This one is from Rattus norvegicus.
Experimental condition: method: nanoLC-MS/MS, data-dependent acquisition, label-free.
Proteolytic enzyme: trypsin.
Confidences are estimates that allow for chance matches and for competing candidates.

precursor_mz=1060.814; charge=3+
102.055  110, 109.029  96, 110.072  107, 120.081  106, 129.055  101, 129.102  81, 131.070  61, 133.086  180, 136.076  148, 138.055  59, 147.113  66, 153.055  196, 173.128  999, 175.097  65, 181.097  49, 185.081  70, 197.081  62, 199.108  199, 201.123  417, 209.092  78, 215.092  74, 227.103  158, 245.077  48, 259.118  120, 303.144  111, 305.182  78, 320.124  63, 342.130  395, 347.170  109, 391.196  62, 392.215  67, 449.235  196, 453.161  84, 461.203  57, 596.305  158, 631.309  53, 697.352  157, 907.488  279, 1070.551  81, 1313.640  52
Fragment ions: y1 147.113, y3 305.182, y4 392.215, y5 449.235, y6 596.305, y7 697.352, y9 907.488, y10 1070.551, y12 1313.640, b2 201.123, y1-H2O 129.102, a2 173.128, internal EP-CO 199.108, internal EP-H2O 209.092, internal EP 227.103, internal ED 245.077, internal DFG 320.124, internal PED 342.130, imm E 102.055, imm H 110.072, imm F 120.081, imm Y 136.076
Candidates:
1. SLEPEDFGLYYC[Carbamidomethyl]QQHNEYPLTFGSGTK | 0.90
Monoisotopic mass: 3179.4182 Da
Explained intensity: 72%
Cleavages seen: 10 of 26
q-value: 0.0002
Protein: Anti-F4/80 kappa light chain variable region (A0A142BM04)
Stretches of unproven order: S1-L2, E3-H15, N16-E17, P19-L20, G25-T26